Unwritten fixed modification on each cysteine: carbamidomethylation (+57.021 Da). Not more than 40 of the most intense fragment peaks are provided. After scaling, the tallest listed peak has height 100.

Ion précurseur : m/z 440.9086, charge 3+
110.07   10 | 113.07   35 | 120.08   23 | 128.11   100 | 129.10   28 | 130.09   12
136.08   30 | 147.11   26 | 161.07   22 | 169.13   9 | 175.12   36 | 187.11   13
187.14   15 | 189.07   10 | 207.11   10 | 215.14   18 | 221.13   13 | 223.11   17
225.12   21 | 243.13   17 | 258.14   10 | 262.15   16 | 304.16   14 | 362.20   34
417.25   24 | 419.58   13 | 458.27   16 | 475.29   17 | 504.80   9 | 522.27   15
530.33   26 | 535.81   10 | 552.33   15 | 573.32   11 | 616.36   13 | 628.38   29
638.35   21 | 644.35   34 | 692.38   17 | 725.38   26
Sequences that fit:
  TFRPAAM(ox)LIER (confidence 99%)
Calculated monoisotopic mass: 1319.7020 Da
Precursor error: +1.5 ppm
Intensity explained: 25%
Bonds covered: 6 of 10
Protein's organism: Homo sapiens
Order not fixed by the main ion series: T1-A5
Fragment annotation:
mz,ion
175.12,y1
644.35,b6
530.33,y4
417.25,y3
120.08,Imm-F
304.16,y2
419.58,prec-CH4SO^3
616.36,a6
221.13,a2
573.32,b5

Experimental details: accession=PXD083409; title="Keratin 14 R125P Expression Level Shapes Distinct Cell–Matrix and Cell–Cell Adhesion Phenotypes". organism=Homo sapiens. Experimental condition: material: integrin adhesion complexes from keratinocytes; time: 72 h culture; extract: DTBP-crosslinked integrin adhesion complex isolation, in-gel trypsin digestion. The proteins were cleaved with trypsin. The measurements were made on Q Exactive HF.